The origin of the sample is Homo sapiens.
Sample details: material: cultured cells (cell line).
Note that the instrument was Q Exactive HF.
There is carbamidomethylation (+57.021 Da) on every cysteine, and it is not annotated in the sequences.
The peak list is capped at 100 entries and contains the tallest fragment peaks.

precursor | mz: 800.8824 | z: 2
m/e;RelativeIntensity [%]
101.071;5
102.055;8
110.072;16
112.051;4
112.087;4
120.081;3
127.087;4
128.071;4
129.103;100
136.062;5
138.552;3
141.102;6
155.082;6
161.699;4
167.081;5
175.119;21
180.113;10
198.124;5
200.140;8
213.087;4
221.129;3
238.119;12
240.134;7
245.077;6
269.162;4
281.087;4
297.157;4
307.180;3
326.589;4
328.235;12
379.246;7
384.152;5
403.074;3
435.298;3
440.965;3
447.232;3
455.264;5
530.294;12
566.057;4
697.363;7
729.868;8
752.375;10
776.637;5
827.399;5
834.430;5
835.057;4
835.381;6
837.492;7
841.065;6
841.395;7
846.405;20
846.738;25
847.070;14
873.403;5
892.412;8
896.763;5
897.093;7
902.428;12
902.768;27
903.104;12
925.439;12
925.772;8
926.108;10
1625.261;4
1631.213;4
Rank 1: no peptide assigned
Neutral mass: 1599.750 Da